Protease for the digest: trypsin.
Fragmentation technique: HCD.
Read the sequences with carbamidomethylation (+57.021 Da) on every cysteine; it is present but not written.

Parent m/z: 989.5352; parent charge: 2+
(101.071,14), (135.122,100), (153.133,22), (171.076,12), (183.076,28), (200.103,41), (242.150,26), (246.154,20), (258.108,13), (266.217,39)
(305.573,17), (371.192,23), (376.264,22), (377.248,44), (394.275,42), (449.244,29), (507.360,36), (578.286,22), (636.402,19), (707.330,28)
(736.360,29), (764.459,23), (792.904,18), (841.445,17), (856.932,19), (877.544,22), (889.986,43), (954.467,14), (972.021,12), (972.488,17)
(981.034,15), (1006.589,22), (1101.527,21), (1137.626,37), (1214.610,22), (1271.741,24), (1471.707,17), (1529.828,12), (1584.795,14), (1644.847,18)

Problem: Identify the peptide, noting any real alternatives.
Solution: {"AQK[Label:13C(6)]DEEK[Label:13C(6)]MEIQEIQLK[Label:13C(6)]": "almost certain"}

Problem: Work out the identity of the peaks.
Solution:
* 101.071 = immonium Q
* 135.122 = y(1)-18
* 153.133 = y(1)
* 183.076 = b(2)-17
* 200.103 = b(2)
* 242.150 = internal IQ
* 258.108 = internal QE
* 266.217 = y(2)
* 371.192 = internal EIQ
* 376.264 = y(3)-18
* 377.248 = y(3)-17
* 394.275 = y(3)
* 449.244 = b(4)
* 507.360 = y(4)
* 578.286 = b(5)
* 636.402 = y(5)
* 707.330 = b(6)
* 736.360 = b(12)^2
* 764.459 = y(6)
* 792.904 = b(13)^2
* 841.445 = b(7)
* 856.932 = b(14)^2
* 877.544 = y(7)
* 889.986 = y(14)^2
* 954.467 = b(8)-18
* 972.488 = b(8)
* 1006.589 = y(8)
* 1101.527 = b(9)
* 1137.626 = y(9)
* 1214.610 = b(10)
* 1271.741 = y(10)
* 1471.707 = b(12)
* 1529.828 = y(12)
* 1584.795 = b(13)
* 1644.847 = y(13)

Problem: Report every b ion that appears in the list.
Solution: b2, b4, b5, b6, b7, b8, b9, b10, b12, b13 and b14.

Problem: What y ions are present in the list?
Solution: y1, y2, y3, y4, y5, y6, y7, y8, y9, y10, y12, y13 and y14.

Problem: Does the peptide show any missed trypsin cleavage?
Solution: None.

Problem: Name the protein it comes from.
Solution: Tropomyosin alpha-1 chain (Tpm1, P58771), residues 134 to 149.